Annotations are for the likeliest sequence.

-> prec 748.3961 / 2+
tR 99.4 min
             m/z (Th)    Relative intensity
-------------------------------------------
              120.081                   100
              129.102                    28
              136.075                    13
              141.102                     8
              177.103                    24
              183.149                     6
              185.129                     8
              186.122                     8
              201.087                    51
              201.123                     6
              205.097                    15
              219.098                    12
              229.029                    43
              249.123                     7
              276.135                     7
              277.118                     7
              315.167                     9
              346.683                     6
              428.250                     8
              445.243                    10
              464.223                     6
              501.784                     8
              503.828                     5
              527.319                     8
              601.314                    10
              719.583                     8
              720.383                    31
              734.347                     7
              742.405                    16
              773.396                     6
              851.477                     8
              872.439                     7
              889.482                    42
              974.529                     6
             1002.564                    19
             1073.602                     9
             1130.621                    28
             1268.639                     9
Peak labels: 120.08 [immonium F] | 177.10 [GF-CO internal] | 185.13 [LA internal] | 186.12 [b(1)] | 201.09 [y(2)-H2O] | 201.12 [VT internal] | 205.10 [GF internal] | 219.10 [y(2)] | 249.12 [FE-CO internal] | 276.14 [AGF internal] | 277.12 [FE internal] | 315.17 [b(2)] | 428.25 [b(3)] | 445.24 [b(7)++] | 501.78 [b(8)++] | 527.32 [b(4)] | 742.41 [b(6)] | 889.48 [b(7)] | 1002.56 [b(8)] | 1073.60 [b(9)] | 1130.62 [b(10)]
Best match: (cam)-KEIVTNFLAGFEA, probability 0.45; alternatively KE(cam)IVTNFLAGFEA, probability 0.30; alternatively K(cam)EIVTNFLAGFEA, probability 0.10
Species: Homo sapiens; Neutral mass: 1494.778 Da

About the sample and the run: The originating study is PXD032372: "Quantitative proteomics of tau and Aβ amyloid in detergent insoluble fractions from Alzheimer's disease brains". This sample is of Homo sapiens origin. The sample was digested using Lys-N. Precursors were fragmented using HCD; instrument: Orbitrap Eclipse.